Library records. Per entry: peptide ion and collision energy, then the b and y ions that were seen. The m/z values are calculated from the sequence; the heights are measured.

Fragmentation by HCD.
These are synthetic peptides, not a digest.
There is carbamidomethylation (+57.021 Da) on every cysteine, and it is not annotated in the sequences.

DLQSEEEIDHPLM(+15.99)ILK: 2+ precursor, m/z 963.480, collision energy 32
147.11/44 = y1
229.12/79 = b2
260.20/45 = y2
357.18/60 = b3
373.28/16 = y3
444.21/24 = b4
520.32/18 = y4
548.32/3 = y9(2+)
573.25/8 = b5
633.40/11 = y5
677.36/8 = y11(2+)
702.29/19 = b6
730.45/100 = y6
741.88/5 = y12(2+)
777.34/5 = b13(2+)
831.34/26 = b7
849.42/15 = y14(2+)
867.51/53 = y7
905.97/6 = y15(2+)
944.42/8 = b8
982.54/40 = y8
1059.45/3 = b9
1095.62/24 = y9
1196.51/26 = b10
1224.67/23 = y10
1353.71/37 = y11
1406.64/10 = b12
1482.75/15 = y12
1553.68/10 = b13
1569.78/35 = y13
1666.76/10 = b14
1779.85/5 = b15

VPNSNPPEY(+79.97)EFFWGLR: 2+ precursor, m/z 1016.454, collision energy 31
175.12/8 = y1
197.13/4 = b2
288.20/2 = y2
311.17/7 = b3
345.22/8 = y3
398.20/7 = b4
512.25/18 = b5
531.30/7 = y4
678.37/4 = y5
712.31/19 = y10(2+)
760.83/100 = y11(2+)
825.44/3 = y6
954.48/3 = y7
966.92/8 = y15(2+)
1197.51/6 = y8
1423.61/24 = y10
1520.66/60 = y11
1835.78/2 = y14

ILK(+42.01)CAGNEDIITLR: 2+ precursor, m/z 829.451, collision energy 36
175.12/45 = y1
227.18/18 = b2
288.20/10 = y2
389.25/28 = y3
397.28/35 = b3
502.33/23 = y4
615.42/56 = y5
730.45/26 = y6
859.49/16 = y7
973.53/15 = y8
1030.55/76 = y9
1101.59/86 = y10
1261.62/100 = y11
1431.73/24 = y12

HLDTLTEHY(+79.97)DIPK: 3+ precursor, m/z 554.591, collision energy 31
147.11/31 = y1
244.17/53 = y2
251.15/30 = b2
357.25/7 = y3
426.69/13 = y6(2+)
467.22/4 = b4
474.23/5 = b8(2+)
580.31/5 = b5
653.26/100 = b10(2+)
706.31/20 = y11(2+)
709.80/27 = b11(2+)
715.31/12 = y5
762.85/13 = y12(2+)
810.40/11 = b7